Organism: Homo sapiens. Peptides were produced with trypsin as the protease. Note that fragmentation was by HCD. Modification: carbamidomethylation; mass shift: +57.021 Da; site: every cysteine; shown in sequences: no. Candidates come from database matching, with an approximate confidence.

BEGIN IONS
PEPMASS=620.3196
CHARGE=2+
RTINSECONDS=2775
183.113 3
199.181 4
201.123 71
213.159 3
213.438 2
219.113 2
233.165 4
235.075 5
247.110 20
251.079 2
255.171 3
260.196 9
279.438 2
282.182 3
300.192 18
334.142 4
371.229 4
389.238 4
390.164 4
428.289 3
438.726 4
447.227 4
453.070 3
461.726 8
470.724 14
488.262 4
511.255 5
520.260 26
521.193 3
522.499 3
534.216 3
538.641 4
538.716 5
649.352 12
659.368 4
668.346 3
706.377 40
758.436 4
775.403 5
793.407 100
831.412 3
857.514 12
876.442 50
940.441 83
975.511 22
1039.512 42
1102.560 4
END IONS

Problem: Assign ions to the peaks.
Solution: b2-H2O (183.11), b2 (201.12), internal LV (213.16), internal M(ox)S (235.08), internal VM(ox) (247.11), y2 (260.20), b3-H2O (282.18), b3 (300.19), internal VM(ox)S (334.14), y3-H2O (371.23), y3 (389.24), internal PYE (390.16), y8-CH4SO(2+) (438.73), b4 (447.23), y8(2+) (470.72), y9-CH4SO(2+) (488.26), y9-H2O(2+) (511.26), y9(2+) (520.26), y5 (649.35), y6 (706.38), y7-H2O (775.40), y7 (793.41), y8-CH4SO (876.44), y8 (940.44), y9-CH4SO (975.51), y9 (1039.51)

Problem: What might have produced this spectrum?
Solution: SLVM(ox)SGPYELK
Est. probability: 99%
Also possible: none

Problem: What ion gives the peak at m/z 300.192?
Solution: m/z 300.192 corresponds to b3, i.e. the first 3 residues (SLV), charge 1+.

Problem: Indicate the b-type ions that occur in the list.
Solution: b2, b3 and b4.

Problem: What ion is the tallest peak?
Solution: m/z 793.407 is identified as y7, representing the last 7 residues (SGPYELK), charge 1+.

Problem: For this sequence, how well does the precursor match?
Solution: The calculated value is m/z 620.3181, and the resulting error is +2.4 ppm.